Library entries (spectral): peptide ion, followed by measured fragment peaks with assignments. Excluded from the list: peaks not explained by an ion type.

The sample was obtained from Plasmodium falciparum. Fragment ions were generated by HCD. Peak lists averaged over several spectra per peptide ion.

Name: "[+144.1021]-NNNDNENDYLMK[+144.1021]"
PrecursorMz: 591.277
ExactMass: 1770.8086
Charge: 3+
x: [136.076, 145.109, 202.083, 226.083, 229.094, 230.078, 244.094, 259.154, 291.216, 373.197, 422.258, 487.241, 535.344, 585.243, 602.269, 698.408, 699.286, 716.313, 845.355, 1057.402, 1074.425]
abundance: [76, 25, 4, 6, 6, 9, 3, 12, 100, 9, 73, 14, 26, 4, 24, 6, 5, 12, 5, 4, 6]
label: ["imm Y", "cleaved tag", "internal-ND-CO", "internal-NE-H2O", "internal-NN", "internal-ND", "internal-NE", "b1", "y1", "b2", "y2", "b3", "y3", "b4-NH3", "b4", "y4", "b5-NH3", "b5", "b6", "b8-NH3", "b8"]
Match confidence: almost certain